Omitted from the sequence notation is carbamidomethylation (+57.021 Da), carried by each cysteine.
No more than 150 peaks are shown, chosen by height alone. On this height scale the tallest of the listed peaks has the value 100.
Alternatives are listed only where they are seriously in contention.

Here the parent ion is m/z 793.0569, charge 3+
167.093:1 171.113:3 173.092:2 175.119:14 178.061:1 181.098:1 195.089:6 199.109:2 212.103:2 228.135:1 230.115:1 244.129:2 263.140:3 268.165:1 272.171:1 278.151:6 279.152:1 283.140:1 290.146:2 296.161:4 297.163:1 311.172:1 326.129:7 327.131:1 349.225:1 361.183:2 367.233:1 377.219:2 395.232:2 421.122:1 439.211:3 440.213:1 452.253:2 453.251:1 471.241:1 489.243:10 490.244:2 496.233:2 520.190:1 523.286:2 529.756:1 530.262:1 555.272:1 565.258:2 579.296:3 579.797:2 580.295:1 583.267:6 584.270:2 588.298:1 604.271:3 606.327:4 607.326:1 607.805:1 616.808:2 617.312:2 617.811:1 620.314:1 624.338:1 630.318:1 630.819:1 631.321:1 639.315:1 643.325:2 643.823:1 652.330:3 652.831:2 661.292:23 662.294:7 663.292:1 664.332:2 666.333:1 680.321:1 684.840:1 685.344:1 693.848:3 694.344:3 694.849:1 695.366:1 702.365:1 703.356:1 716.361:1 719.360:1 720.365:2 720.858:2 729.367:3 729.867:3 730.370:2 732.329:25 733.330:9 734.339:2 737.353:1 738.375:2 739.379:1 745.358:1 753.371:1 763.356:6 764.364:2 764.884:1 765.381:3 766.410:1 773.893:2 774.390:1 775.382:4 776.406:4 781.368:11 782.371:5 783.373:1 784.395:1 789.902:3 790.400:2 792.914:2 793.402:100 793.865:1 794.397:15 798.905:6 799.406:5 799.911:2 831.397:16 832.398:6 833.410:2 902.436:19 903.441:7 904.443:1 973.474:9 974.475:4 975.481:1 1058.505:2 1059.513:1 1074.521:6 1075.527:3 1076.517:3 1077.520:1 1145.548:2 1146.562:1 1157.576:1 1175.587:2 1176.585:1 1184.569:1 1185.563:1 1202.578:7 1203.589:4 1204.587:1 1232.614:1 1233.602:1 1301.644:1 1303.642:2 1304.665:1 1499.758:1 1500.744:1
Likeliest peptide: GHMLGSPTPPTVGATAAVAGDQADR
Match confidence: 99%
Theoretical neutral mass: 2376.1492 Da | Matched intensity: 67% | Bond coverage: 22 of 24 | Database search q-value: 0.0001 | Protein match: NSFL1 cofactor p47 (A0A8R2MA54) | Position in protein: 272-296 | Species: Bombyx mori | Observed mass: 2376.149 Da
Fragment matches: 175.119 y1 | 290.146 y2 | 361.183 y3 | 181.098 y3^2 | 489.243 y4 | 604.271 y5 | 661.292 y6 | 732.329 y7 | 831.397 y8 | 902.436 y9 | 973.474 y10 | 1074.521 y11 | 1145.548 y12 | 1202.578 y13 | 1301.644 y14 | 1499.758 y16 | 798.905 y17^2 | 195.089 b2 | 326.129 b3 | 439.211 b4 | 496.233 b5 | 583.267 b6 | 680.321 b7 | 781.368 b8 | 1076.517 b11 | 1175.587 b12 | 588.298 b12^2 | 1232.614 b13 | 616.808 b13^2 | 1303.642 b14 | 652.330 b14^2 | 738.375 b16^2 | 773.893 b17^2 | 1184.569 y13-18 | 789.902 y17-18^2 | 565.258 b6-18 | 763.356 b8-18 | 1058.505 b11-18 | 529.756 b11-18^2 | 1157.576 b12-18 | 579.296 b12-18^2 | 607.805 b13-18^2 | 643.325 b14-18^2 | 693.848 b15-18^2 | 729.367 b16-18^2 | 764.884 b17-18^2 | 167.093 a2 | 555.272 a6 | 753.371 a8 | 171.113 internal LG | 173.092 internal AT | 199.109 internal PT | 212.103 internal GAT-18 | 228.135 internal VGA | 230.115 internal GAT | 244.129 internal ATA | 278.151 internal PTP-18 | 296.161 internal PTP | 395.232 internal PPTV | 452.253 internal PPTVG | 523.286 internal PPTVGA | 279.152 internal PTP-18 iso1 | 297.163 internal PTP iso1 | 327.131 b3 iso1 | 440.213 b4 iso1 | 490.244 y4 iso1 | 530.262 b11-18^2 iso1 | 579.797 b12-18^2 iso1 | 580.295 b12-18^2 iso2 | 584.270 b6 iso1 | 617.312 b13^2 iso1 | 617.811 b13^2 iso2 | 643.823 b14-18^2 iso1 | 652.831 b14^2 iso1 | 662.294 y6 iso1 | 663.292 y6 iso2 | 694.344 b15-18^2 iso1 | 694.849 b15-18^2 iso2 | 729.867 b16-18^2 iso1 | 730.370 b16-18^2 iso2 | 733.330 y7 iso1 | 734.339 y7 iso2 | 764.364 b8-18 iso1 | 765.381 b17-18^2 iso1 | 774.390 b17^2 iso1 | 782.371 b8 iso1 | 783.373 b8 iso2 | 790.400 y17-18^2 iso1 | 799.406 y17^2 iso1 | 799.911 y17^2 iso2 | 832.398 y8 iso1 | 903.441 y9 iso1 | 904.443 y9 iso2 | 974.475 y10 iso1 | 975.481 y10 iso2 | 1059.513 b11-18 iso1 | 1075.527 y11 iso1 | 1077.520 b11 iso1 | 1176.585 b12 iso1 | 1185.563 y13-18 iso1 | 1203.589 y13 iso1 | 1204.587 y13 iso2

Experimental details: Species: Bombyx mori. Protease for the digest: trypsin. Fragmentation was carried out by HCD, with Orbitrap Exploris 480 as the instrument.